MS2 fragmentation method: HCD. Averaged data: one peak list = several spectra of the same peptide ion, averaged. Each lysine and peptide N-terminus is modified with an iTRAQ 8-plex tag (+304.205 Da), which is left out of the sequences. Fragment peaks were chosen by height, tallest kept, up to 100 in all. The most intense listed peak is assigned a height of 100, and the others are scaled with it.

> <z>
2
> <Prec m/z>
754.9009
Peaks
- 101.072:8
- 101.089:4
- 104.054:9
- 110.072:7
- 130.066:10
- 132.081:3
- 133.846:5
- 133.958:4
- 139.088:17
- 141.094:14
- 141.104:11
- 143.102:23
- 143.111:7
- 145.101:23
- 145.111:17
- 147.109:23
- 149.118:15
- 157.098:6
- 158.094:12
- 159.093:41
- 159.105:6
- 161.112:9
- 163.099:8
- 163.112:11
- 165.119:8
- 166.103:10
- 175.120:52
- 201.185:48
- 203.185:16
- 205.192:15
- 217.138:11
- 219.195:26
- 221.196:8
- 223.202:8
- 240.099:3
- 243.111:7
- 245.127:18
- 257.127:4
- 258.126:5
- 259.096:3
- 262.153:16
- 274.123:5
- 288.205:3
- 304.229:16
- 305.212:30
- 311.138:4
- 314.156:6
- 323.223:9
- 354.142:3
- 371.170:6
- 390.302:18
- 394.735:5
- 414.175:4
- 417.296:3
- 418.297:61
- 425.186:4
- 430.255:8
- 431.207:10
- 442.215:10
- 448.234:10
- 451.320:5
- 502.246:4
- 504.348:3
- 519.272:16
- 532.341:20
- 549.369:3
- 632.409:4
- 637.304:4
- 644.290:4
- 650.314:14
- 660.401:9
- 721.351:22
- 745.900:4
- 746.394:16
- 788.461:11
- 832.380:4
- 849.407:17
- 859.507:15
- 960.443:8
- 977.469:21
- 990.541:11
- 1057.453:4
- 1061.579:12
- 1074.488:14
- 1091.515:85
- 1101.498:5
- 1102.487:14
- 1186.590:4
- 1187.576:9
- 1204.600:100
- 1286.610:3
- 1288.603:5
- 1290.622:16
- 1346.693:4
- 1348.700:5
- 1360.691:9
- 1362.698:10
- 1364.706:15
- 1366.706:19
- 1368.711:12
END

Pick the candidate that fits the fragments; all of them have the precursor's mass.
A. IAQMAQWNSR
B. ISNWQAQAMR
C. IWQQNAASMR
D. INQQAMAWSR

Option D, INQQAMAWSR. How many b and y ions match? 4 for A, 3 for B, 3 for C and 16 for D.

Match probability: 0.99
Fragment assignments:
imm Q: 101.072
imm M: 104.054
y1-NH3: 158.094
imm W: 159.093
y1: 175.120
int. NQ: 243.111
y2-NH3: 245.127
int. QQ: 257.127
int. AW: 258.126
y2: 262.153
int. WS: 274.123
cleaved tag: 305.212
int. NQQ: 371.170
a1: 390.302
b1: 418.297
y3-NH3: 431.207
int. NQQA: 442.215
y3: 448.234
y4-NH3: 502.246
a2: 504.348
y4: 519.272
b2: 532.341
a3: 632.409
y5: 650.314
b3: 660.401
y6: 721.351
prec-H2O++: 745.900
prec-NH3++: 746.394
b4: 788.461
y7-NH3: 832.380
y7: 849.407
b5: 859.507
y8-NH3: 960.443
y8: 977.469
b6: 990.541
b7: 1061.579
y9-NH3: 1074.488
y9: 1091.515